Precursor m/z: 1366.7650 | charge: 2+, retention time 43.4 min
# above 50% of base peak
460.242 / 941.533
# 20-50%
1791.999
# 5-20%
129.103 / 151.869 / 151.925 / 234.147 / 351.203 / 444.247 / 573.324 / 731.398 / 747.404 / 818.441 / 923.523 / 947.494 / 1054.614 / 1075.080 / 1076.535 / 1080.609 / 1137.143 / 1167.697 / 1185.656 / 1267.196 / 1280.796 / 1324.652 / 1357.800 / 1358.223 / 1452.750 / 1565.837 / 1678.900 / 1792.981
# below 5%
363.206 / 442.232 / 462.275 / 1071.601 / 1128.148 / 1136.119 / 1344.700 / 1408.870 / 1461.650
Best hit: AKYVGLDAEETFKLLIPLGTIPESK (near certain)
Mass error: +3.9 ppm; Bond coverage: 17 of 24; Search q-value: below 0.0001; Organism: Methanococcus maripaludis
What each peak is: 129.103 -> y_1-18 | 234.147 -> y_2 | 363.206 -> b_3 | 442.232 -> y_4-18 | 460.242 -> y_4 | 462.275 -> b_4 | 573.324 -> y_5 | 731.398 -> y_7 | 747.404 -> b_7 | 818.441 -> b_8 | 923.523 -> y_9-18 | 941.533 -> y_9 | 947.494 -> b_9 | 1054.614 -> y_10 | 1071.601 -> b_20-18(2+) | 1076.535 -> b_10 | 1080.609 -> b_20(2+) | 1128.148 -> b_21-18(2+) | 1136.119 -> y_21(2+) | 1137.143 -> b_21(2+) | 1167.697 -> y_11 | 1185.656 -> b_22(2+) | 1267.196 -> y_23(2+) | 1280.796 -> y_12 | 1324.652 -> b_12 | 1358.223 -> prec-17(2+) | 1408.870 -> y_13 | 1452.750 -> b_13 | 1565.837 -> b_14 | 1678.900 -> b_15 | 1791.999 -> b_16

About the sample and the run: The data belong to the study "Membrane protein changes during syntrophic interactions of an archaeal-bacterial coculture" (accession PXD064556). Organisms in this study: Nitratidesulfovibrio vulgaris str. Hildenborough and Methanococcus maripaludis S2. Recorded for this sample: treatment: monoculture; material: whole cells; medium: CCMA medium, anaerobic, 37 °C; time: stationary phase. enzyme=trypsin. Fragmentation: HCD; instrument: Orbitrap Exploris 480.